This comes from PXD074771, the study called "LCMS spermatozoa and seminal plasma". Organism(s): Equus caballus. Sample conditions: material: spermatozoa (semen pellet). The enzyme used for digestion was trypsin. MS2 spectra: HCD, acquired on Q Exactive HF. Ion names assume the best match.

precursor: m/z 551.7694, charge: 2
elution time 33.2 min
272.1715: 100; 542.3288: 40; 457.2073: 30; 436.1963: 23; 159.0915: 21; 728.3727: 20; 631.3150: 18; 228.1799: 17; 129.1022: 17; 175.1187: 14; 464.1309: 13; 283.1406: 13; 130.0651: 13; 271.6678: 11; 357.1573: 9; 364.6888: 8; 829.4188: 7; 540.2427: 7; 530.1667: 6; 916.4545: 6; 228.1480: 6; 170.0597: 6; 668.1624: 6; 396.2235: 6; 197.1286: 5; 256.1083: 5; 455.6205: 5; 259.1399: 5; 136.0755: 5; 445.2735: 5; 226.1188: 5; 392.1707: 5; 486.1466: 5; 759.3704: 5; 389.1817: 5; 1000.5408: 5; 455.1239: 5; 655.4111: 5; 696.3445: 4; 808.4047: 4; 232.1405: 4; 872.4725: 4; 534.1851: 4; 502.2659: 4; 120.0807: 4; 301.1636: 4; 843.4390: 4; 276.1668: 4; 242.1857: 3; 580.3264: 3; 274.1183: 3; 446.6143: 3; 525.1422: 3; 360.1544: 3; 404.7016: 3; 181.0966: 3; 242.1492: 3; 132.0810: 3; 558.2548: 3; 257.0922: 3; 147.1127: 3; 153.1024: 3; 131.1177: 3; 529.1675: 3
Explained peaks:
mz,ion
175.1187,y1 +R
272.1715,y2 +P
631.3150,y5 +PFD
728.3727,y6 +P
364.6888,y6^2
829.4188,y7 +T
916.4545,y8 +S
274.1183,b2 +WS
256.1083,b2-H2O
357.1573,b3-H2O
360.1544,internal-PFD
457.2073,internal-PPFD
120.0807,immonium F
159.0915,immonium W
Proposed sequence: WSTPPFDPR - 99%
Formula: C52H71N13O14
Calculated mass: 1101.5243 Da
Precursor mass error: -0.1 ppm
Bond coverage: 6 of 8
Stretches of unproven order: P5-D7
Probable co-eluting peptide: LKPQYLEQLPGQLK/3 at m/z 552.32, with y1 147.1127, b2 242.1857, y4 445.2735, y5 542.3288, y6 655.4111, b8 1000.5408